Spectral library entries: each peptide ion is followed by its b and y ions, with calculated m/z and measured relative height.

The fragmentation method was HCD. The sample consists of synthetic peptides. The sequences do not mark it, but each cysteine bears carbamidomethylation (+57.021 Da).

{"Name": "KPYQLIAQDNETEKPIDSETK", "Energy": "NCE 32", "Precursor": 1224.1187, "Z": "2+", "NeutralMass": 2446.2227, "peakList": [[147.113, 2, "y1"], [226.155, 7, "b2"], [248.160, 12, "y2"], [464.235, 42, "y4"], [517.277, 6, "b4"], [579.262, 22, "y5"], [630.361, 18, "b5"], [692.346, 3, "y6"], [743.445, 39, "b6"], [789.399, 100, "y7"], [814.482, 21, "b7"], [852.900, 2, "y15 2+"], [917.494, 20, "y8"], [934.991, 3, "b16 2+"], [942.541, 12, "b8"], [992.505, 11, "b17 2+"], [1030.013, 4, "y18 2+"], [1046.536, 4, "y9"], [1057.568, 20, "b9"], [1100.542, 7, "b19 2+"], [1111.545, 13, "y19 2+"], [1147.584, 9, "y10"], [1151.066, 12, "b20 2+"], [1160.071, 29, "y20 2+"], [1171.611, 5, "b10"], [1276.627, 3, "y11"], [1300.653, 8, "b11"], [1390.670, 17, "y12"], [1401.701, 5, "b12"], [1505.697, 12, "y13"], [1530.743, 13, "b13"], [1633.755, 8, "y14"], [1658.838, 24, "b14"], [1704.792, 27, "y15"], [1817.876, 10, "y16"], [1930.960, 8, "y17"], [1984.002, 9, "b17"]]}

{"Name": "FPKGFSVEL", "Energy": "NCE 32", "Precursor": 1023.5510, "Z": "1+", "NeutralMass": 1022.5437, "peakList": [[245.128, 41, "b2"], [373.223, 67, "b3"], [430.245, 55, "b4"], [577.313, 79, "b5"], [664.345, 33, "b6"], [763.414, 100, "b7"], [779.430, 48, "y7"], [876.483, 86, "y8"], [892.456, 87, "b8"]]}

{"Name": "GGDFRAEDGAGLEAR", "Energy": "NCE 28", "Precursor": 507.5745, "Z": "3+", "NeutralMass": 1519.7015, "peakList": [[115.050, 7, "b2"], [175.119, 5, "y1"], [230.077, 5, "b3"], [244.645, 5, "y4 2+"], [246.156, 22, "y2"], [273.156, 4, "y5 2+"], [308.674, 3, "y6 2+"], [367.167, 2, "b7 2+"], [375.199, 52, "y3"], [424.680, 3, "b8 2+"], [453.191, 5, "b9 2+"], [488.283, 19, "y4"], [488.710, 3, "b10 2+"], [517.220, 2, "b11 2+"], [533.247, 5, "b5"], [545.304, 100, "y5"], [572.789, 6, "y11 2+"], [604.284, 4, "b6"], [616.341, 11, "y6"], [646.323, 22, "y12 2+"], [673.363, 13, "y7"], [703.837, 22, "y13 2+"], [733.326, 11, "b7"], [788.390, 8, "y8"], [848.353, 13, "b8"], [905.375, 24, "b9"], [976.412, 10, "b10"], [1033.433, 13, "b11"]]}

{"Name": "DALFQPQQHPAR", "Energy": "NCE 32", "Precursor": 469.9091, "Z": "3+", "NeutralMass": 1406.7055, "peakList": [[175.119, 20, "y1"], [187.071, 36, "b2"], [246.156, 3, "y2"], [300.155, 18, "b3"], [343.209, 36, "y3"], [368.696, 3, "y6 2+"], [417.222, 100, "y7 2+"], [447.224, 3, "b4"], [480.268, 19, "y4"], [554.786, 5, "y9 2+"], [575.282, 1, "b5"], [608.326, 20, "y5"], [611.328, 4, "y10 2+"], [736.385, 12, "y6"], [833.438, 84, "y7"], [961.496, 2, "y8"]]}

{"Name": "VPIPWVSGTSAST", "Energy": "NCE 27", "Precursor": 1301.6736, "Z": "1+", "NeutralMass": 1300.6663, "peakList": [[310.213, 7, "b3"], [407.265, 5, "b4"], [593.345, 19, "b5"], [610.268, 8, "y7"], [692.413, 28, "b6"], [709.336, 6, "y8"], [779.445, 9, "b7"], [937.514, 9, "b9"], [992.468, 100, "y10"], [1095.583, 11, "b11"], [1105.552, 5, "y11"]]}

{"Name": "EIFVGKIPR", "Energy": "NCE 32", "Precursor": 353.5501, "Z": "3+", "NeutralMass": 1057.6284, "peakList": [[136.589, 1, "y2 2+"], [175.119, 24, "y1"], [243.134, 1, "b2"], [257.179, 5, "y4 2+"], [272.172, 58, "y2"], [285.690, 25, "y5 2+"], [335.224, 18, "y6 2+"], [385.256, 41, "y3"], [408.758, 7, "y7 2+"], [513.351, 10, "y4"], [570.372, 100, "y5"], [669.441, 12, "y6"], [816.509, 1, "y7"]]}

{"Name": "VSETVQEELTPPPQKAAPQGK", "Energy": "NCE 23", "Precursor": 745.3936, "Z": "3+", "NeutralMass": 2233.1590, "peakList": [[187.108, 13, "b2"], [316.150, 5, "b3"], [417.198, 18, "b4"], [429.246, 5, "y4"], [511.293, 8, "y10 2+"], [516.266, 18, "b5"], [559.819, 100, "y11 2+"], [610.343, 39, "y12 2+"], [644.325, 8, "b6"], [666.885, 13, "y13 2+"], [731.407, 29, "y14 2+"], [773.368, 5, "b7"], [795.928, 37, "y15 2+"], [859.957, 84, "y16 2+"], [902.410, 5, "b8"], [909.491, 26, "y17 2+"], [960.015, 26, "y18 2+"], [1015.494, 11, "b9"], [1024.537, 24, "y19 2+"], [1068.053, 16, "y20 2+"], [1116.542, 11, "b10"], [1118.632, 8, "y11"]]}

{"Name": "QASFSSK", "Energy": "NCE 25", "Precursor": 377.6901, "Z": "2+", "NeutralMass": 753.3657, "peakList": [[147.113, 31, "y1"], [200.103, 5, "b2"], [234.145, 35, "y2"], [234.626, 4, "y4 2+"], [278.142, 21, "y5 2+"], [313.661, 4, "y6 2+"], [321.177, 100, "y3"], [468.245, 35, "y4"], [521.235, 1, "b5"], [555.277, 75, "y5"], [608.267, 6, "b6"], [626.314, 20, "y6"]]}

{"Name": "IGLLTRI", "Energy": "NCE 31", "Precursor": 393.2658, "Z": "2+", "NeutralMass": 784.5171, "peakList": [[171.113, 11, "b2"], [284.197, 5, "b3"], [288.203, 2, "y2"], [389.251, 26, "y3"], [502.335, 39, "y4"], [615.419, 20, "y5"], [654.430, 2, "b6"], [672.440, 100, "y6"]]}